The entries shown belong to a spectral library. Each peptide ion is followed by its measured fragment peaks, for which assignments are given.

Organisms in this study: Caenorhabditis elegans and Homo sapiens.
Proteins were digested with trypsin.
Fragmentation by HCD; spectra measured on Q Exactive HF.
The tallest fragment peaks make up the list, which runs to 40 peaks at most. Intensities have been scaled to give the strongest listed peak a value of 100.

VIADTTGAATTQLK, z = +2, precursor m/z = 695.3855
    <peak mz="102.055" i="7"/>
    <peak mz="104.053" i="8"/>
    <peak mz="110.072" i="8"/>
    <peak mz="112.051" i="12"/>
    <peak mz="129.102" i="10"/> [y(1)-H2O]
    <peak mz="130.086" i="9"/> [y(1)-NH3]
    <peak mz="136.062" i="20"/>
    <peak mz="147.113" i="20"/> [y(1)]
    <peak mz="152.057" i="21"/>
    <peak mz="160.079" i="16"/>
    <peak mz="173.092" i="12"/> [internal AT]
    <peak mz="173.128" i="7"/>
    <peak mz="185.165" i="100"/> [a(2)]
    <peak mz="201.087" i="14"/>
    <peak mz="201.123" i="8"/>
    <peak mz="205.101" i="11"/>
    <peak mz="213.160" i="51"/> [b(2)]
    <peak mz="215.085" i="10"/>
    <peak mz="233.096" i="8"/>
    <peak mz="244.093" i="9"/>
    <peak mz="246.181" i="8"/>
    <peak mz="259.093" i="6"/>
    <peak mz="270.108" i="6"/> [internal ADT-H2O]
    <peak mz="286.122" i="9"/>
    <peak mz="288.119" i="6"/> [internal ADT]
    <peak mz="312.049" i="8"/>
    <peak mz="330.129" i="7"/>
    <peak mz="487.328" i="8"/>
    <peak mz="489.303" i="9"/> [y(4)]
    <peak mz="590.352" i="8"/> [y(5)]
    <peak mz="602.352" i="12"/>
    <peak mz="661.390" i="10"/> [y(6)]
    <peak mz="713.388" i="8"/>
    <peak mz="789.449" i="19"/> [y(8)]
    <peak mz="829.484" i="7"/>
    <peak mz="890.495" i="13"/> [y(9)]
    <peak mz="991.545" i="8"/> [y(10)]
    <peak mz="1106.572" i="9"/> [y(11)]
    <peak mz="1158.595" i="6"/>
    <peak mz="1177.608" i="24"/> [y(12)]
Confidence: 99%

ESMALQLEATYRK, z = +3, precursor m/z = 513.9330
    <peak mz="110.072" i="22"/>
    <peak mz="120.081" i="28"/>
    <peak mz="126.055" i="32"/>
    <peak mz="129.103" i="59"/> [y(1)-H2O]
    <peak mz="130.086" i="23"/> [y(1)-NH3]
    <peak mz="136.076" i="45"/> [imm Y]
    <peak mz="143.082" i="19"/>
    <peak mz="147.113" i="47"/> [y(1)]
    <peak mz="152.071" i="19"/>
    <peak mz="157.134" i="55"/> [internal AL-CO]
    <peak mz="171.076" i="44"/>
    <peak mz="175.119" i="26"/>
    <peak mz="185.128" i="38"/> [internal AL]
    <peak mz="185.165" i="89"/>
    <peak mz="189.087" i="25"/> [a(2)]
    <peak mz="197.128" i="25"/>
    <peak mz="199.071" i="31"/> [b(2)-H2O]
    <peak mz="201.124" i="24"/>
    <peak mz="203.085" i="26"/> [internal MA]
    <peak mz="210.059" i="22"/>
    <peak mz="213.160" i="52"/>
    <peak mz="217.082" i="22"/> [b(2)]
    <peak mz="225.123" i="23"/>
    <peak mz="242.150" i="69"/> [internal LQ]
    <peak mz="244.165" i="30"/>
    <peak mz="312.101" i="53"/>
    <peak mz="313.186" i="22"/> [internal ALQ]
    <peak mz="330.112" i="100"/> [b(3)-H2O]
    <peak mz="375.200" i="19"/> [y(6)-H2O++]
    <peak mz="406.750" i="22"/>
    <peak mz="466.279" i="22"/> [y(3)]
    <peak mz="495.772" i="52"/> [y(8)-H2O++]
    <peak mz="496.268" i="53"/> [y(8)-NH3++]
    <peak mz="567.322" i="35"/> [y(4)]
    <peak mz="638.364" i="92"/> [y(5)]
    <peak mz="752.389" i="23"/>
    <peak mz="767.407" i="97"/> [y(6)]
    <peak mz="813.445" i="22"/>
    <peak mz="880.487" i="84"/> [y(7)]
    <peak mz="1008.543" i="35"/> [y(8)]
Confidence: 99%

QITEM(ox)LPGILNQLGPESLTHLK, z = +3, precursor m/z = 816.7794
    <peak mz="197.129" i="25"/>
    <peak mz="214.155" i="51"/> [a(2)]
    <peak mz="228.134" i="13"/> [internal LN]
    <peak mz="231.097" i="10"/> [internal TE]
    <peak mz="240.171" i="17"/>
    <peak mz="242.150" i="15"/> [b(2)]
    <peak mz="243.109" i="18"/> [internal NQ]
    <peak mz="251.150" i="11"/> [internal HL]
    <peak mz="260.197" i="9"/> [y(2)]
    <peak mz="268.165" i="20"/> [internal LPG]
    <peak mz="277.085" i="11"/> [internal EM(ox)]
    <peak mz="286.140" i="10"/>
    <peak mz="326.171" i="13"/> [b(3)-NH3]
    <peak mz="356.193" i="14"/> [internal LNQ]
    <peak mz="378.133" i="31"/> [internal TEM(ox)]
    <peak mz="381.250" i="10"/> [internal LPGI]
    <peak mz="397.256" i="25"/> [y(3)]
    <peak mz="455.213" i="14"/> [b(4)-NH3]
    <peak mz="462.761" i="15"/> [y(8)++]
    <peak mz="495.292" i="14"/> [internal PGILN]
    <peak mz="498.304" i="22"/> [y(4)]
    <peak mz="601.264" i="10"/> [b(5)-H2O]
    <peak mz="602.250" i="20"/> [b(5)-NH3]
    <peak mz="606.326" i="9"/>
    <peak mz="619.275" i="10"/> [b(5)]
    <peak mz="623.351" i="21"/> [internal PGILNQ]
    <peak mz="698.422" i="20"/> [y(6)]
    <peak mz="714.350" i="18"/> [b(6)-H2O]
    <peak mz="715.341" i="11"/>
    <peak mz="722.347" i="10"/>
    <peak mz="732.360" i="18"/> [b(6)]
    <peak mz="835.432" i="19"/>
    <peak mz="858.987" i="21"/> [y(16)++]
    <peak mz="868.424" i="11"/> [b(8)-H2O]
    <peak mz="886.435" i="13"/> [b(8)]
    <peak mz="924.516" i="35"/> [y(8)]
    <peak mz="981.534" i="100"/> [y(9)]
    <peak mz="999.519" i="14"/> [b(9)]
    <peak mz="1094.618" i="33"/> [y(10)]
    <peak mz="1336.720" i="15"/> [y(12)]
Confidence: 99%

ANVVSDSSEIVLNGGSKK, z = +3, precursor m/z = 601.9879
    <peak mz="127.087" i="13"/>
    <peak mz="129.102" i="29"/> [y(1)-H2O]
    <peak mz="130.087" i="15"/> [y(1)-NH3]
    <peak mz="136.076" i="21"/>
    <peak mz="141.066" i="17"/>
    <peak mz="145.097" i="8"/>
    <peak mz="147.113" i="25"/> [y(1)]
    <peak mz="158.092" i="10"/> [a(2)]
    <peak mz="169.061" i="24"/> [b(2)-NH3]
    <peak mz="169.097" i="7"/> [internal VS-H2O]
    <peak mz="171.149" i="13"/>
    <peak mz="173.092" i="9"/>
    <peak mz="175.090" i="7"/>
    <peak mz="175.119" i="30"/>
    <peak mz="185.165" i="7"/>
    <peak mz="186.087" i="100"/> [b(2)]
    <peak mz="186.123" i="12"/> [internal NV-CO]
    <peak mz="187.108" i="13"/> [internal VS]
    <peak mz="201.123" i="17"/>
    <peak mz="203.067" i="12"/> [internal SD]
    <peak mz="214.119" i="7"/> [internal NV]
    <peak mz="240.134" i="22"/>
    <peak mz="243.135" i="7"/> [internal EI]
    <peak mz="258.145" i="8"/>
    <peak mz="285.156" i="22"/> [b(3)]
    <peak mz="339.203" i="19"/>
    <peak mz="476.283" i="12"/> [y(5)]
    <peak mz="487.261" i="7"/>
    <peak mz="488.161" i="8"/>
    <peak mz="590.328" i="22"/> [y(6)]
    <peak mz="609.837" i="7"/> [y(12)++]
    <peak mz="703.410" i="27"/> [y(7)]
    <peak mz="710.868" i="22"/> [y(14)++]
    <peak mz="760.403" i="12"/> [y(15)++]
    <peak mz="802.479" i="34"/> [y(8)]
    <peak mz="915.562" i="17"/> [y(9)]
    <peak mz="1044.609" i="11"/> [y(10)]
    <peak mz="1131.645" i="8"/> [y(11)]
    <peak mz="1218.661" i="8"/> [y(12)]
    <peak mz="1420.731" i="7"/> [y(14)]
Confidence: 99%

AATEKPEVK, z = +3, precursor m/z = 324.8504
    <peak mz="70.066" i="10"/> [imm P]
    <peak mz="72.081" i="34"/> [imm V]
    <peak mz="74.061" i="14"/> [y(1)++]
    <peak mz="84.045" i="9"/> [imm E-H2O]
    <peak mz="84.081" i="35"/> [imm K-NH3]
    <peak mz="86.097" i="10"/>
    <peak mz="100.076" i="7"/>
    <peak mz="101.071" i="4"/>
    <peak mz="102.056" i="7"/> [imm E]
    <peak mz="115.087" i="71"/> [a(2)]
    <peak mz="120.081" i="6"/>
    <peak mz="129.102" i="100"/> [y(1)-H2O]
    <peak mz="130.087" i="28"/> [y(1)-NH3]
    <peak mz="143.082" i="30"/> [b(2)]
    <peak mz="145.097" i="10"/> [internal AT-CO]
    <peak mz="147.113" i="41"/> [y(1)]
    <peak mz="155.081" i="6"/> [internal AT-H2O]
    <peak mz="155.118" i="5"/>
    <peak mz="168.065" i="6"/>
    <peak mz="173.092" i="8"/> [internal AT]
    <peak mz="185.092" i="6"/>
    <peak mz="197.129" i="9"/>
    <peak mz="203.103" i="22"/> [internal TE-CO]
    <peak mz="213.087" i="5"/> [internal TE-H2O]
    <peak mz="227.103" i="25"/> [internal PE]
    <peak mz="228.171" i="5"/> [y(2)-H2O]
    <peak mz="231.097" i="9"/> [internal TE]
    <peak mz="240.135" i="15"/>
    <peak mz="244.165" i="7"/>
    <peak mz="246.181" i="41"/> [y(2)]
    <peak mz="355.198" i="7"/> [internal EKP]
    <peak mz="356.204" i="8"/> [y(6)-H2O++]
    <peak mz="357.215" i="5"/> [y(3)-H2O]
    <peak mz="415.735" i="10"/> [y(7)++]
    <peak mz="420.727" i="8"/>
    <peak mz="442.250" i="5"/> [y(8)-H2O++]
    <peak mz="454.267" i="6"/> [y(4)-H2O]
    <peak mz="472.277" i="44"/> [y(4)]
    <peak mz="600.372" i="15"/> [y(5)]
    <peak mz="729.424" i="6"/>
Confidence: 99%